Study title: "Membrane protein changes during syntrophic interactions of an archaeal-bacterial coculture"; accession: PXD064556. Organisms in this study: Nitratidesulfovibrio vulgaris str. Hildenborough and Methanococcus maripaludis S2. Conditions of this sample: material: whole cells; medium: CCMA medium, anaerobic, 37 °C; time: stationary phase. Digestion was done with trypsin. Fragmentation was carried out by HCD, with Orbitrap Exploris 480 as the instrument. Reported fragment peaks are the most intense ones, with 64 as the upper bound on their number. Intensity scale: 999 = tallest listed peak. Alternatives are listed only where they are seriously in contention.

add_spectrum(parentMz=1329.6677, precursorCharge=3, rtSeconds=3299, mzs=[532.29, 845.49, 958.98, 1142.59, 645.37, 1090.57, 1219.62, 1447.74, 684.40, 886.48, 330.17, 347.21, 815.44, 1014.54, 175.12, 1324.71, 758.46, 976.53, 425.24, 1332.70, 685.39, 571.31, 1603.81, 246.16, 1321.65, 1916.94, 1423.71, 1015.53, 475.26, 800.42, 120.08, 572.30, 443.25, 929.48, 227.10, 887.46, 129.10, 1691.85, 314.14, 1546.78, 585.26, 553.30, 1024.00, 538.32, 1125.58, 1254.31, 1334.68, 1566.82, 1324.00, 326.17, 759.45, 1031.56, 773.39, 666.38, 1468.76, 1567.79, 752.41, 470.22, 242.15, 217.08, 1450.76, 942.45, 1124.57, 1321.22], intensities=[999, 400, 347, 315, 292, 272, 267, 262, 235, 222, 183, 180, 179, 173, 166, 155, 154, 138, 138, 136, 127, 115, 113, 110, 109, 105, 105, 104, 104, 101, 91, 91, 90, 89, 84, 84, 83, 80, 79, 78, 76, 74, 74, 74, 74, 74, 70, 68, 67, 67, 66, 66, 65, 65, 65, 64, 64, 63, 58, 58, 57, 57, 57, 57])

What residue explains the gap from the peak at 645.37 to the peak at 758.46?
A gap of 113.09 fits leucine or isoleucine (L/I), residue mass 113.08.

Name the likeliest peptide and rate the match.
SELLQLMAQQPDLVLFDEPESGVDLENMSLIGQTAR
Estimated confidence: confident, 99%

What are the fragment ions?
120.08  imm F
175.12  y1
217.08  b2
227.10  internal EP
242.15  internal LQ
246.16  y2
314.14  internal PES
326.17  internal PDL
330.17  b3
347.21  y3
425.24  b4-H2O
443.25  b4
470.22  internal PESGV
475.26  y4
532.29  y5
553.30  b5-H2O
571.31  b5
585.26  internal PESGVD
645.37  y6
666.38  b6-H2O
684.40  b6
685.39  internal PDLVLF
758.46  y7
815.44  b7
845.49  y8
886.48  b8
958.98  y18(2+)
976.53  y9
1014.54  b9
1090.57  y10
1124.57  b10-H2O
1125.58  b10-NH3
1142.59  b10
1219.62  y11
1324.00  precursor-NH3(3+)
1332.70  y12
1447.74  y13
1546.78  y14
1566.82  b14
1603.81  y15
1916.94  y18

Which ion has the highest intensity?
That peak, m/z 532.29, is y5: the last 5 residues (GQTAR), charge 1+.

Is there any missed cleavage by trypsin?
Zero missed sites.